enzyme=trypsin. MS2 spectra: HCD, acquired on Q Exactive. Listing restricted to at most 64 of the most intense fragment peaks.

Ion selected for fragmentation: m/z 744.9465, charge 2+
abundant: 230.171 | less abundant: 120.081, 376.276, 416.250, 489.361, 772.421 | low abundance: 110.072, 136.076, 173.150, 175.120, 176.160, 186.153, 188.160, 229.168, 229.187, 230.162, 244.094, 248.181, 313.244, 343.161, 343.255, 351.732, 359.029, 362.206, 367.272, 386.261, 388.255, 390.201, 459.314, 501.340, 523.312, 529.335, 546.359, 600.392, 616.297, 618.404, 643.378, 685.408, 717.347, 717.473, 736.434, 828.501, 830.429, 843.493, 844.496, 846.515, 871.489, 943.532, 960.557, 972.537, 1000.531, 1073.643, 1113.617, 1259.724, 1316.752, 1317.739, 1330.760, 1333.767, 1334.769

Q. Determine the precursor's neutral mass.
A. Computed: 1487.878 Da. Method: (m/z − 1.00728) × 2.

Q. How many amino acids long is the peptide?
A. 8 residues long.

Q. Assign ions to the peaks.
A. y1 at 376.276 | y2 at 489.361 | y3 at 618.404 | y4 at 717.473 | y5 at 846.515 | y6 at 960.557 | y7 at 1073.643 | b1 at 416.250 | b2 at 529.335 | b3 at 643.378 | b4 at 772.421 | b5 at 871.489 | b6 at 1000.531 | b7 at 1113.617 | y3-H2O at 600.392 | y5-H2O at 828.501 | y6-NH3 at 943.532 | a1 at 388.255 | a2 at 501.340 | a5 at 843.493 | a6 at 972.537 | p-NH3++ at 736.434 | internal NE at 244.094 | internal NEV at 343.161 | intact tag at 230.171

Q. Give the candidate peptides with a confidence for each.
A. [TMT6plex]-WLNEVELK[TMT6plex] [99%]

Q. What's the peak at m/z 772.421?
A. The signal at m/z 772.421 is annotated b4: the first 4 residues (WLNE), charge 1+.

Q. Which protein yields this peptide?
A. Dystrophin (Dmd, P11531), residues 1283 to 1290.